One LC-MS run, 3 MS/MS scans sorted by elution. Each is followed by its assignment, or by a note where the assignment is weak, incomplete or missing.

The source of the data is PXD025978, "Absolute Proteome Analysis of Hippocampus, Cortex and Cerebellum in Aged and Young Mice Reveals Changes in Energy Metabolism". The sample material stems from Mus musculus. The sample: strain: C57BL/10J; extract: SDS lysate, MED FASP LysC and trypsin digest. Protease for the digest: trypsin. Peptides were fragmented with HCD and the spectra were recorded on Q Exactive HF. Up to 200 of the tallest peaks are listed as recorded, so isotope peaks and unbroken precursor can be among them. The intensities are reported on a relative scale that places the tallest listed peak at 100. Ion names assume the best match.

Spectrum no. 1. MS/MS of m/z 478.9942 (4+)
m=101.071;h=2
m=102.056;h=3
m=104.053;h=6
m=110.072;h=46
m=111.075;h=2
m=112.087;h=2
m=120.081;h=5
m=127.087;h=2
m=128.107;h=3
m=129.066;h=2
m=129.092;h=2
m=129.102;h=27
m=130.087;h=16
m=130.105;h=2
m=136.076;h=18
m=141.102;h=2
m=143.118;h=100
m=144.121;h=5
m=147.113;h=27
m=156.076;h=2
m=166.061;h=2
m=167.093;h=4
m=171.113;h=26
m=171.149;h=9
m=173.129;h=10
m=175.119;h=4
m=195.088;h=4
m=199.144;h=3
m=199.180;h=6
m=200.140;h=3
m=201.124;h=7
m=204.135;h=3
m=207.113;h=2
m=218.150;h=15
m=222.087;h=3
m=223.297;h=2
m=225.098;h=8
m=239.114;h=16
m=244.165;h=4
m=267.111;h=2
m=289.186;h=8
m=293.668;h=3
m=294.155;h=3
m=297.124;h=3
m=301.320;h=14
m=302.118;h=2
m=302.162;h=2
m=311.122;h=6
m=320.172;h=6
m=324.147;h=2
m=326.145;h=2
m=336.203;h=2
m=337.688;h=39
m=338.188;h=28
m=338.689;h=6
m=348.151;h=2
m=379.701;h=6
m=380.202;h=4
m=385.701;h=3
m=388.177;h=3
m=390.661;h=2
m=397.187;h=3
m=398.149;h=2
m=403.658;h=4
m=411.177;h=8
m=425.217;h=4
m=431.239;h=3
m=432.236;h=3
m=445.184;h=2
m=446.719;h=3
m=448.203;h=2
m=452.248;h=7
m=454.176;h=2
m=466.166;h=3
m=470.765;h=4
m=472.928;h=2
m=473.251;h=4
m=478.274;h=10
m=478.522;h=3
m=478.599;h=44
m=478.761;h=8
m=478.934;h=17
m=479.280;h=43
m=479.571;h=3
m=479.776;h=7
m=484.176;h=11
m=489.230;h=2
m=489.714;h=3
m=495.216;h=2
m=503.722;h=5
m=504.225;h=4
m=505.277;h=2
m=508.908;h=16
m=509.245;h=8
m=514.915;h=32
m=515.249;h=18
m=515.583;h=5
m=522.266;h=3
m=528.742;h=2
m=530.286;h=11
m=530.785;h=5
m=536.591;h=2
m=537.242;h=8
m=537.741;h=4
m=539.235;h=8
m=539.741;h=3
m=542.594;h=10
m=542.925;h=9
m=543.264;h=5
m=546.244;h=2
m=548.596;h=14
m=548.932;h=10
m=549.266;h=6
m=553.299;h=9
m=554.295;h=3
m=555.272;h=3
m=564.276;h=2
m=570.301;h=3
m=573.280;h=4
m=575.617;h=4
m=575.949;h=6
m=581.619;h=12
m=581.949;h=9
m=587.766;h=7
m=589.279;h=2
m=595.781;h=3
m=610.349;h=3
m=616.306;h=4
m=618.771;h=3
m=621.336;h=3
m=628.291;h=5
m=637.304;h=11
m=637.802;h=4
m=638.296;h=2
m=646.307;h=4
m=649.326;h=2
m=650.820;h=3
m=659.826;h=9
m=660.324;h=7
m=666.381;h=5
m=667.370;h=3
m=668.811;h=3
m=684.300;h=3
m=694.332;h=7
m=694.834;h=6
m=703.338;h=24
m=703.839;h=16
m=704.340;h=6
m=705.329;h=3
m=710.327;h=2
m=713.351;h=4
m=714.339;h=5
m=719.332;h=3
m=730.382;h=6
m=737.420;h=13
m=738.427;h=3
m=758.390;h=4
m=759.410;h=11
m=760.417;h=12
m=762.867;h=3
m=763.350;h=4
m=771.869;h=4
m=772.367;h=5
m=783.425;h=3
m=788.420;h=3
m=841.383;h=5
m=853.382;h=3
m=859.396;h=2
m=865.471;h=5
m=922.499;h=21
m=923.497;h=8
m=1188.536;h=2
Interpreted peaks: imm(Q) at 101.07, imm(H) at 110.07, imm(H) M+1 at 111.08, y1-H2O at 129.10, y1-NH3 at 130.09, y1-H2O M+1 at 130.11, imm(Y) at 136.08, a2 at 143.12, a2 M+1 at 144.12, y1 at 147.11, HG-CO internal at 167.09, b2 at 171.11, VV-CO internal at 171.15, HG internal at 195.09, VV internal at 199.14, y2-H2O at 200.14, y2-NH3 at 201.12, y2 at 218.15, HS internal at 225.10, TH internal at 239.11, y3 at 289.19, THS internal at 326.15, VTHS internal at 425.22, y4 at 452.25, y15³⁺ at 514.92, y15³⁺ M+1 at 515.25, y15³⁺ M+2 at 515.58, y10²⁺ at 530.29, y10²⁺ M+1 at 530.79, y16³⁺ at 548.60, y16³⁺ M+1 at 548.93, y16³⁺ M+2 at 549.27, y5 at 553.30, y17³⁺ at 581.62, y17³⁺ M+1 at 581.95, y12²⁺ at 616.31, y13-H2O²⁺ at 650.82, y13²⁺ at 659.83, y13²⁺ M+1 at 660.32, y6 at 666.38, y14-H2O²⁺ at 694.33, y14-H2O²⁺ M+1 at 694.83, y14²⁺ at 703.34, y14²⁺ M+1 at 703.84, y14²⁺ M+2 at 704.34, y7 at 737.42, y7 M+1 at 738.43, y15-H2O²⁺ at 762.87, y15-NH3²⁺ at 763.35, y15²⁺ at 771.87, y15²⁺ M+1 at 772.37, y8 at 865.47, y9 at 922.50, y9 M+1 at 923.50
Hits:
#1 AVVTHSSGN[Deamidated]HGQALTYAAK - 0.95
Mass error: +2.0 ppm
Matched intensity: 50%
Bonds covered: 16 of 18
Species: Mus musculus

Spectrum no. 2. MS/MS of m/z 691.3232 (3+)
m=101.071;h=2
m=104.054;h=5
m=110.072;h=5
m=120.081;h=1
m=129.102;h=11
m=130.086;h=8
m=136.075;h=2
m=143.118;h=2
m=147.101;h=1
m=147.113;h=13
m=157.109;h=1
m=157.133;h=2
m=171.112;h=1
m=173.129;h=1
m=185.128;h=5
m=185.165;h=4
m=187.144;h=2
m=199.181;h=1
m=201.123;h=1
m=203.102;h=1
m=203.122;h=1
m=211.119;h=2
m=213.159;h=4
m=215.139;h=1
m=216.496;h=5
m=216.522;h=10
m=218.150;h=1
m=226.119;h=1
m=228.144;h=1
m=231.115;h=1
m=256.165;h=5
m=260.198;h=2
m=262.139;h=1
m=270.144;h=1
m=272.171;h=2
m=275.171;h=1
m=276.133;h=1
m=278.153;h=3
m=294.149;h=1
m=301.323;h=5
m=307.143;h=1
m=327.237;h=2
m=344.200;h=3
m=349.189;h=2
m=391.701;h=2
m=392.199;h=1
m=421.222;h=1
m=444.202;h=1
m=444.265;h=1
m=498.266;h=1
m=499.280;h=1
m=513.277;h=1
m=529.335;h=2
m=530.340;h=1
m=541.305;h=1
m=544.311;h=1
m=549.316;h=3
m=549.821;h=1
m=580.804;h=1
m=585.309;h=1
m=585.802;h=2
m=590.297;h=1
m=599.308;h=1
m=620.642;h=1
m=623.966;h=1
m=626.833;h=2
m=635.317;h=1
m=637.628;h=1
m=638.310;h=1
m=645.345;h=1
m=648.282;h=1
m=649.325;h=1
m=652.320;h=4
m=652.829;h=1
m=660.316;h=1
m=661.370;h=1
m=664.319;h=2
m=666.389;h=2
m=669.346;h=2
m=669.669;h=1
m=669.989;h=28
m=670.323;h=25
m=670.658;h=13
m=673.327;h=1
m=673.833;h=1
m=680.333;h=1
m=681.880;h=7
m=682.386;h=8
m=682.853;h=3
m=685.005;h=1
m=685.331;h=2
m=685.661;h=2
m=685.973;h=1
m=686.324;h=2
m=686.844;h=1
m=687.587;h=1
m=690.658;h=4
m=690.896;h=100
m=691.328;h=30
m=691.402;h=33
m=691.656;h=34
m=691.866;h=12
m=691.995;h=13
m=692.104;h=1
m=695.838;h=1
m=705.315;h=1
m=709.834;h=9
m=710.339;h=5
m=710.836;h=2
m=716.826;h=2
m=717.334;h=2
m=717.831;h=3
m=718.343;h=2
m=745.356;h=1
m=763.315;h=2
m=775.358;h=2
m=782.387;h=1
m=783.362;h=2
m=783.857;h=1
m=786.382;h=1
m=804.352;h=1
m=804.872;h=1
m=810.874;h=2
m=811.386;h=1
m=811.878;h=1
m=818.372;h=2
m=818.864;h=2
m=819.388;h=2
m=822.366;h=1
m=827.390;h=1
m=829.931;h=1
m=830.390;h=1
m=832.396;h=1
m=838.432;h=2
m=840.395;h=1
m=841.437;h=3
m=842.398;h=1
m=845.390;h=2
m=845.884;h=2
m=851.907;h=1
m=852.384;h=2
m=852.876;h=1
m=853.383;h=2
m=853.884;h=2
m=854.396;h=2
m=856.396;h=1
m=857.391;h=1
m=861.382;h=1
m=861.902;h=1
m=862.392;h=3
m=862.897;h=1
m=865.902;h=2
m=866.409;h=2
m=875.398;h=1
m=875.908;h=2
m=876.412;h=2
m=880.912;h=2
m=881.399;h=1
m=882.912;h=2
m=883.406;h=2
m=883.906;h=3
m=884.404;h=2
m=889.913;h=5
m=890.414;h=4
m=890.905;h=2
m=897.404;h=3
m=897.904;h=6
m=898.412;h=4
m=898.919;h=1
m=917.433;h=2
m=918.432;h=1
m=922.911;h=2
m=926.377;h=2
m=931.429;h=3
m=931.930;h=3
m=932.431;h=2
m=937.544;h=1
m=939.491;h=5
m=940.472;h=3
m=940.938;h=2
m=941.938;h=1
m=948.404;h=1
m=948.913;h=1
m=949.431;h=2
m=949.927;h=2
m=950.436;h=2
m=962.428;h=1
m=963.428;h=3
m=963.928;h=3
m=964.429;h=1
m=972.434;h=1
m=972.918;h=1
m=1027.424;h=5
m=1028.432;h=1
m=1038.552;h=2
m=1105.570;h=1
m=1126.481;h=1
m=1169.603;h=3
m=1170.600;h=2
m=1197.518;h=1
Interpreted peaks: no ion series assigned
Hits: none found

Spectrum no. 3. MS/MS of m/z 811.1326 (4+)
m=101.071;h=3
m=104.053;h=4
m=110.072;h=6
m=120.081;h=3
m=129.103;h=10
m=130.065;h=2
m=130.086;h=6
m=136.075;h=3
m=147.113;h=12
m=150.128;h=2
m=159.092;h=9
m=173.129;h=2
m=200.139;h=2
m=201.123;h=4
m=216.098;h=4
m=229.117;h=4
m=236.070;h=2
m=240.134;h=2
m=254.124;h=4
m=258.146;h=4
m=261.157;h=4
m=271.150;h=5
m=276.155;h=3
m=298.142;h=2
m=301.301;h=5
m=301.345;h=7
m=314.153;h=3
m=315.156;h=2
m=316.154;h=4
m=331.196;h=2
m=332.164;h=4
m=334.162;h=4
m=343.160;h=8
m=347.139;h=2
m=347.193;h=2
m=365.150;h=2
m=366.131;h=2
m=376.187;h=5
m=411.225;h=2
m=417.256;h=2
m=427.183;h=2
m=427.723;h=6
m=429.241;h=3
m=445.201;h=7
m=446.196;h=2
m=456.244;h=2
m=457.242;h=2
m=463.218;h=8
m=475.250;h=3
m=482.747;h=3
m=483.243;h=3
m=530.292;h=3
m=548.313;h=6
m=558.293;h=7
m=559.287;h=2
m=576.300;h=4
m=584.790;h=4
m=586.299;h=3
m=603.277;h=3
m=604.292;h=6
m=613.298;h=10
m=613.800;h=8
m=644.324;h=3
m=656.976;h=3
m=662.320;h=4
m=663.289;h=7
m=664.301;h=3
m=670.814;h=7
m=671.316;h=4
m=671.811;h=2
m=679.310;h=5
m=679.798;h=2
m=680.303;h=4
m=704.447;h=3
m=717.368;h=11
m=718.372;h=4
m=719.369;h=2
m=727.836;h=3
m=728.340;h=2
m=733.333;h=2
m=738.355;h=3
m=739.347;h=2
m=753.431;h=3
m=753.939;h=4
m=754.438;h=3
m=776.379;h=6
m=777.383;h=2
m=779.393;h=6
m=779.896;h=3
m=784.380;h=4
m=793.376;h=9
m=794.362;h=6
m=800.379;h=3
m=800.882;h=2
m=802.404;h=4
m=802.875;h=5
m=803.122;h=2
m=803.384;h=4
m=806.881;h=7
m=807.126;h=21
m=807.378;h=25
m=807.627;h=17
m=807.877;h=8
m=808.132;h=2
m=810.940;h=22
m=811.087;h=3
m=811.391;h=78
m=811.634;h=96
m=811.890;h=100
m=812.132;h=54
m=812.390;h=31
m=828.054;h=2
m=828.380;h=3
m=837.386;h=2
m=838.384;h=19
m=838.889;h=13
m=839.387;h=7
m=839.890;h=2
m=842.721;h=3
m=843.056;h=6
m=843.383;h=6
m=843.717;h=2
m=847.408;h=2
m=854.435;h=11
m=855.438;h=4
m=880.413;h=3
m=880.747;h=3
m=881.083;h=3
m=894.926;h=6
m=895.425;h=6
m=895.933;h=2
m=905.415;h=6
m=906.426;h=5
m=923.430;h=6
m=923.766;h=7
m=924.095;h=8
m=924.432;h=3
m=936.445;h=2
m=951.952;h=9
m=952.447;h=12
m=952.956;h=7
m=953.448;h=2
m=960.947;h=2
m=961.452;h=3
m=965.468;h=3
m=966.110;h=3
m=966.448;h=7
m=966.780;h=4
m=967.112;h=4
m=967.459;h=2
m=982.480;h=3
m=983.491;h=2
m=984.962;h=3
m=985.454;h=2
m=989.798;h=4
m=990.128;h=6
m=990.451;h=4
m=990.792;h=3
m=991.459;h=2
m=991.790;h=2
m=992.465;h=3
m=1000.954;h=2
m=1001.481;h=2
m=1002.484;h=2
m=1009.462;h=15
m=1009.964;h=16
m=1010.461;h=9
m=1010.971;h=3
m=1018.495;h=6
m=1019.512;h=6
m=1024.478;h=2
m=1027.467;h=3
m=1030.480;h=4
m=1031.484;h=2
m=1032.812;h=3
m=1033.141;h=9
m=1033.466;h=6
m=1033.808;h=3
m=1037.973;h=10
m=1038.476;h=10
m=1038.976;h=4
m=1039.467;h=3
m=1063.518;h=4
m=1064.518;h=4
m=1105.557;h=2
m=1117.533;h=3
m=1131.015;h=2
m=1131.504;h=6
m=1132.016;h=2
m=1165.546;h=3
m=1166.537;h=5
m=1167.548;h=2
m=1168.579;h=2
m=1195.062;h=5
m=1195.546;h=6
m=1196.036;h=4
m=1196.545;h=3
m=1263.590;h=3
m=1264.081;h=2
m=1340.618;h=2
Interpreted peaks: imm(Q) at 101.07, imm(M) at 104.05, imm(H) at 110.07, imm(F) at 120.08, y1-H2O at 129.10, y2-NH3²⁺ at 130.07, y1-NH3 at 130.09, y1 at 147.11, imm(W) at 159.09, b2-NH3 at 254.12, y2-H2O at 258.15, b2 at 271.15, y2 at 276.16, DIN internal at 343.16, y3 at 347.19, y7²⁺ at 427.72, y4-H2O at 457.24, y4 at 475.25, y8-H2O²⁺ at 482.75, y8-NH3²⁺ at 483.24, y9²⁺ at 584.79, b5 at 586.30, y5 at 604.29, y10²⁺ at 613.30, y10²⁺ M+1 at 613.80, b12-NH3²⁺ at 679.31, y6 at 717.37, y6 M+1 at 718.37, y6 M+2 at 719.37, precursor-NH3⁴⁺ at 806.88, precursor-NH3⁴⁺ M+1 at 807.13, precursor-NH3⁴⁺ M+2 at 807.38, precursor-NH3⁴⁺ M+3 at 807.63, b15²⁺ at 838.38, b15²⁺ M+1 at 838.89, b15²⁺ M+2 at 839.39, b15²⁺ M+3 at 839.89, y7 at 854.44, y7 M+1 at 855.44, b16²⁺ at 894.93, b16²⁺ M+1 at 895.43, b16²⁺ M+2 at 895.93, b17²⁺ at 951.95, b17²⁺ M+1 at 952.45, b17²⁺ M+2 at 952.96, y8-NH3 at 965.47, y8 at 982.48, y8 M+1 at 983.49, a9 at 1002.48, b9 at 1030.48, b9 M+1 at 1031.48, y9 at 1168.58
Hits:
#1 NRPAFMPSEGRMVSDINNGWQHLEQAEK - 0.90
Mass error: -5.5 ppm
Matched intensity: 27%
Bonds covered: 16 of 27
Species: Mus musculus